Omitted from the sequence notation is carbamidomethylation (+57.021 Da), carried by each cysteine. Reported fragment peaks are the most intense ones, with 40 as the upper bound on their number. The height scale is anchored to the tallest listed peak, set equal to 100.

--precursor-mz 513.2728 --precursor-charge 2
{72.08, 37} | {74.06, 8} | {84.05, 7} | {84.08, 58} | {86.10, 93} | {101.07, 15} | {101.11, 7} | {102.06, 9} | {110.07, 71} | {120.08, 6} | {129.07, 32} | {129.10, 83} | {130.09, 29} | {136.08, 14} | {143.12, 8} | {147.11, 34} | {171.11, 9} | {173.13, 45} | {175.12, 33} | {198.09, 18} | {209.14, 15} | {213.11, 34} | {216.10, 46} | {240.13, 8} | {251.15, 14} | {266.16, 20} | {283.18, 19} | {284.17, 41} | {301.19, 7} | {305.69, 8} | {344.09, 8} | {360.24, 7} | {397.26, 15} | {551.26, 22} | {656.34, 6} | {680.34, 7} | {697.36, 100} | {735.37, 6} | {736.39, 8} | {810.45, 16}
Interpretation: AGSLGQDLHK [firm, 99%]
Mods: none; Monoisotopic mass: 1024.5302 Da; Share of listed intensity explained: 70%; Backbone bonds with an ion: 6 of 9; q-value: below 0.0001; Species: Dreissena polymorpha
Labelled peaks: {"immonium Q-NH3": 84.05, "immonium K-NH3": 84.08, "immonium L/I": 86.10, "a2+": 101.07, "immonium K": 101.11, "immonium H": 110.07, "b2+": 129.07, "y1-H2O+": 129.10, "y1-NH3+": 130.09, "internal LG-CO": 143.12, "y1+": 147.11, "internal LG": 171.11, "b3-H2O+": 198.09, "b3+": 216.10, "internal LH": 251.15, "y2-H2O+": 266.16, "y2+": 284.17, "y3+": 397.26, "y6+": 697.36, "y7+": 810.45}

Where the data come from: Derived from Dreissena polymorpha. Digested with trypsin. What were the spectra measured on? Q Exactive.